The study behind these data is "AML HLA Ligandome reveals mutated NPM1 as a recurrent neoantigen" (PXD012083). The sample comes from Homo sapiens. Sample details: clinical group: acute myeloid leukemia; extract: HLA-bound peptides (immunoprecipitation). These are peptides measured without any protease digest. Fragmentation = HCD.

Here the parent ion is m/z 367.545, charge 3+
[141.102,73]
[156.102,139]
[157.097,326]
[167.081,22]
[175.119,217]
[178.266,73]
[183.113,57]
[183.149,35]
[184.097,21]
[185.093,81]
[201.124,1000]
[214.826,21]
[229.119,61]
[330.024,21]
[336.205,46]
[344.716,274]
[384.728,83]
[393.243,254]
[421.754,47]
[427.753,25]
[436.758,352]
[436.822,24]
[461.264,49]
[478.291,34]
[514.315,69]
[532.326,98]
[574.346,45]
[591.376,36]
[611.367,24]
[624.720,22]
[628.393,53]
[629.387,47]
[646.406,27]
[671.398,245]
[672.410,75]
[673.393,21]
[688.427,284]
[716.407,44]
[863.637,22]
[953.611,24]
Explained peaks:
- 175.119: y1
- 478.291: y3
- 591.376: y4
- 688.427: y5
- 344.716: y5 2+
- 393.243: y6 2+
- 436.758: y7 2+
- 229.119: b2
- 461.264: y3-NH3
- 574.346: y4-NH3
- 671.398: y5-NH3
- 336.205: y5-NH3 2+
- 384.728: y6-NH3 2+
- 427.753: y7-H2O 2+
- 201.124: a2
- 157.097: internal SP-CO
- 167.081: internal SP-H2O
- 185.093: internal SP
- 514.315: internal PIFR
- 611.367: internal PPIFR
Proposed sequence: DISPPIFRR
Estimated probability: 0.99
Chemical formula: C50H81N15O13; Explained intensity: 79%; Bond coverage: 6 of 8; Protein: Src-like-adapter (SLA, Q13239); Organism: Homo sapiens